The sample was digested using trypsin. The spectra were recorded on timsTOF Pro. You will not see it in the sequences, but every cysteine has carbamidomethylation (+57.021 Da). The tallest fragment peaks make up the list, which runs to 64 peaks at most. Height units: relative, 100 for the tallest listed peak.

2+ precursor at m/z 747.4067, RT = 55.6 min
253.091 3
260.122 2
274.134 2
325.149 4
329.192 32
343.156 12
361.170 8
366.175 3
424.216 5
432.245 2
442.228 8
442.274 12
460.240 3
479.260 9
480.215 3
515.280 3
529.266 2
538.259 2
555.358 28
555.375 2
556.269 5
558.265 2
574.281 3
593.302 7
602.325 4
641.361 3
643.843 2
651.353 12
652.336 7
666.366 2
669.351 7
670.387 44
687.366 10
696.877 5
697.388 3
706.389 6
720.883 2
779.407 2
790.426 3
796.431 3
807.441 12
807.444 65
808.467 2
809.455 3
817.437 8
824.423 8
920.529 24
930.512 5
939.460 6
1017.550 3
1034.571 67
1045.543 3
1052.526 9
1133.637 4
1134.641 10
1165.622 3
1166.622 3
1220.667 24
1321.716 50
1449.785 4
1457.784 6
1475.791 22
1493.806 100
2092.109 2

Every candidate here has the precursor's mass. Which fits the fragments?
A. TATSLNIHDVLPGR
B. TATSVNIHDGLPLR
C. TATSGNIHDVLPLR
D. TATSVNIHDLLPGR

D fits best.

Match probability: 0.99
Marked peaks:
253.09,internal HD
260.12,internal ATS
329.19,y_3
343.16,b_4-H2O
361.17,b_4
366.18,internal IHD
432.25,a_5
442.23,b_5-H2O
442.27,y_4
460.24,b_5
479.26,internal IHDL
480.22,internal NIHD
555.36,y_5
556.27,b_6-H2O
574.28,b_6
602.33,y_11-NH3^2+
669.35,b_7-H2O
670.39,y_6
687.37,b_7
696.88,y_13^2+
790.43,y_7-NH3
796.43,a_8
807.44,y_7
824.42,b_8
920.53,y_8
1017.55,y_9-NH3
1034.57,y_9
1052.53,b_10
1133.64,y_10
1165.62,b_11
1166.62,b_11 isotope
1220.67,y_11
1321.72,y_12
1493.81,precursor